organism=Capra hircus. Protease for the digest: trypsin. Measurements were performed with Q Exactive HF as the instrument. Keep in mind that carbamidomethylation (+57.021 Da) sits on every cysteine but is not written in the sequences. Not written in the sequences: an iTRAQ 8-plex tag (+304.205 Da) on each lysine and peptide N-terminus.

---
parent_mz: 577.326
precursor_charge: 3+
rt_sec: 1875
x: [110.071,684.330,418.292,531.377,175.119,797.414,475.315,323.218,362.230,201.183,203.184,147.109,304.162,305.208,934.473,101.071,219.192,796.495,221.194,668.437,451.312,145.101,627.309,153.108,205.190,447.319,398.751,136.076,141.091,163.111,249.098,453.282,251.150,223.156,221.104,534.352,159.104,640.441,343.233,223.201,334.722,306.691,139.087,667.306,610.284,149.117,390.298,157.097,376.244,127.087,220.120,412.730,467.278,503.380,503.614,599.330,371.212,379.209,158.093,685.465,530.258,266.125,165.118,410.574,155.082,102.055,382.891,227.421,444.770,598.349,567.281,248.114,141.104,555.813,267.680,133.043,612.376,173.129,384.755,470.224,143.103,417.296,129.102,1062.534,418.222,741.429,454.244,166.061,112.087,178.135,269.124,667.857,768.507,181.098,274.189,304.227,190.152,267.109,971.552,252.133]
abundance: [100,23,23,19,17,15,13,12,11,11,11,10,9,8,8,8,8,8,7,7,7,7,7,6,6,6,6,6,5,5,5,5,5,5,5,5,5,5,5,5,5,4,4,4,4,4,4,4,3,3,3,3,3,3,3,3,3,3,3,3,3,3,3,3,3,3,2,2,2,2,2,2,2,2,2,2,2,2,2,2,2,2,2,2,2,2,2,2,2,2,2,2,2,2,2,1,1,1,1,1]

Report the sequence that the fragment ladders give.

The precursor has m/z 577.326 and charge 3+, which gives a neutral mass of 1728.956 Da.

y ions: C-terminus first, starting mass water plus a proton (19.018):
y1 175.119: +156.101 = R
y2 304.162: +129.043 = E
y4 530.258: +226.096 = possibly E + P
y5 627.309: +97.051 = P
y6 684.330: +57.021 = G
y7 797.414: +113.084 = L/I
y8 934.473: +137.059 = H
y9 1062.534: +128.061 = Q
End of the y ladder to MH+: 667.43 = a stretch of undetermined residues

b ions, from the N-terminus, starting at a proton (1.007):
b1 418.292: +417.285 = L/I with the terminal +304.21
b2 531.377: +113.085 = L/I
b3 668.437: +137.060 = H
b4 796.495: +128.058 = Q

Combined: LLHQHLGP{226.096}ER. These steps give only the mass of each gap. L is written for L/I.

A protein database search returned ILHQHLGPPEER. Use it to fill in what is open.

PE accounts for the 226.096 gap (calc. 226.095).
Total: 1728.958 Da calculated, 1728.956 Da from the precursor.

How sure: secure, 99%
Assignments: 101.071 [immonium Q], 102.055 [immonium E], 110.071 [immonium H], 112.087 [immonium R-17], 127.087 [GP-28 internal], 155.082 [GP internal], 158.093 [y(1)-17], 175.119 [y(1)], 223.156 [LH-28 internal], 251.150 [LH internal], 252.133 [GPP internal], 266.125 [HQ internal], 304.162 [y(2)], 334.722 [b(3)^2], 379.209 [LHQ internal], 390.298 [a(1)], 398.751 [b(4)^2], 418.292 [b(1)], 467.278 [b(5)^2], 503.380 [a(2)], 530.258 [y(4)], 531.377 [b(2)], 610.284 [y(5)-17], 627.309 [y(5)], 640.441 [a(3)], 667.306 [y(6)-17], 668.437 [b(3)], 684.330 [y(6)], 768.507 [a(4)], 796.495 [b(4)], 797.414 [y(7)], 934.473 [y(8)], 1062.534 [y(9)]